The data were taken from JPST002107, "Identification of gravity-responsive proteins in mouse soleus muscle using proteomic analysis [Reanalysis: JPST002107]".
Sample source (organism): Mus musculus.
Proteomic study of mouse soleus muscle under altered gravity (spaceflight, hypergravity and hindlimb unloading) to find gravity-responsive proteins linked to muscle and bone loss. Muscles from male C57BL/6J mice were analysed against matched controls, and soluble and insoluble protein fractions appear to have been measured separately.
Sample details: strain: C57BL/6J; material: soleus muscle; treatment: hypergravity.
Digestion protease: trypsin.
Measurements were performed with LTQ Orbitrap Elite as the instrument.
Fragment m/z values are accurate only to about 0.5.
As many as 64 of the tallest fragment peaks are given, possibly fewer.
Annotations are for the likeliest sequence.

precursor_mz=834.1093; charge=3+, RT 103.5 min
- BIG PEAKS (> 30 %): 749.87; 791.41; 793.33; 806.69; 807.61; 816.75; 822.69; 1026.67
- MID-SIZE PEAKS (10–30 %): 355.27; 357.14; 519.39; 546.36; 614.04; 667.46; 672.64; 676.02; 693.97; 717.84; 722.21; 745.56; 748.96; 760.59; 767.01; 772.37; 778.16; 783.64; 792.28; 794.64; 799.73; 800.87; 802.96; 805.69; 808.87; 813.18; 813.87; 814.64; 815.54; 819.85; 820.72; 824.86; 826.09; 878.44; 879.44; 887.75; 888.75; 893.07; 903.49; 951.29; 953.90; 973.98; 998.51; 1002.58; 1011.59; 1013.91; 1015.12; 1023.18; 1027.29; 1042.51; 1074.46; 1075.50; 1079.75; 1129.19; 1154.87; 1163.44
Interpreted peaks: y7 (745.56); y8 +A (816.75); y10 +PL (1026.67); y14^2+ (749.87); b9 (887.75); b10 +D (1002.58); b21^2+ (1079.75); b9 iso1 (888.75)
Proposed peptide: IAAFAD[Carbamidomethyl]AAVDPIDFPLAPAYAVPK [0.20] or [Carbamidomethyl]-IAAFADAAVDPIDFPLAPAYAVPK [0.15] or other [0.65]
Observed mass: 2499.306 Da